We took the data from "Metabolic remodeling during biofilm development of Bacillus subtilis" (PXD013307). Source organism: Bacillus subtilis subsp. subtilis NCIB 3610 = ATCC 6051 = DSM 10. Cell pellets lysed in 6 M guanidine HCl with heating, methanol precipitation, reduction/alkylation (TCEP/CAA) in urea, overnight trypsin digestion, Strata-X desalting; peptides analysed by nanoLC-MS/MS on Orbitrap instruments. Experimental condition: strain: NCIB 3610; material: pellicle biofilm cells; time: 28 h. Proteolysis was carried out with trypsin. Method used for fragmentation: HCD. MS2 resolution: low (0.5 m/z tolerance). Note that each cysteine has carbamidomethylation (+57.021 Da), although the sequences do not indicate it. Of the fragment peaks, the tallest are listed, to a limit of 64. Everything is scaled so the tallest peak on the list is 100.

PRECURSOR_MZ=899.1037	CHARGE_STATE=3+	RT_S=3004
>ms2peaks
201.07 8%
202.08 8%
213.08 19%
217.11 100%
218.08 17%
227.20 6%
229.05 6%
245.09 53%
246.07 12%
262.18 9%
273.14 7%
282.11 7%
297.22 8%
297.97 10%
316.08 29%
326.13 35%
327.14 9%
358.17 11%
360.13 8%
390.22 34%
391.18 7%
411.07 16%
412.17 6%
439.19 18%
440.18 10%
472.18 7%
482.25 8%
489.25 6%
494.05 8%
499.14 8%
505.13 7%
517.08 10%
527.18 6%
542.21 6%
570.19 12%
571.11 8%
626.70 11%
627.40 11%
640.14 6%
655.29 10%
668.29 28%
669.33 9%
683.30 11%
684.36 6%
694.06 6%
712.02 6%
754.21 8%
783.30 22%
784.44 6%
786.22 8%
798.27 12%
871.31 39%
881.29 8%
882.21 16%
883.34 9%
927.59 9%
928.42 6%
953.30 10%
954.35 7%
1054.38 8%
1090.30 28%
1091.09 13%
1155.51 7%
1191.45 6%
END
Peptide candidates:
  MLASNPDLLMLDEPTTAVDYDSRK (99%)
Formula: C115H187N29O41S2; Theoretical neutral mass: 2694.2881 Da; Mass error: +0.4 ppm; Explained intensity: 50%; Backbone bonds with an ion: 13 of 23; Taxon: Bacillus subtilis; Residues whose order the peaks leave open: M1-L2, S4-N5, P6-L8, M10-E13, A17-V18, S22-K24
Marked peaks:
390.22	y3
505.13	y4
668.29	y5
783.30	y6
953.30	y8
1054.38	y9
1155.51	y10
626.70	y11 2+
871.31	y15 2+
927.59	y16 2+
1090.30	y19 2+
245.09	b2
316.08	b3
517.08	b5
499.14	b5-H2O
217.11	a2
489.25	a5
391.18	y3 13C
669.33	y5 13C
784.44	y6 13C
954.35	y8 13C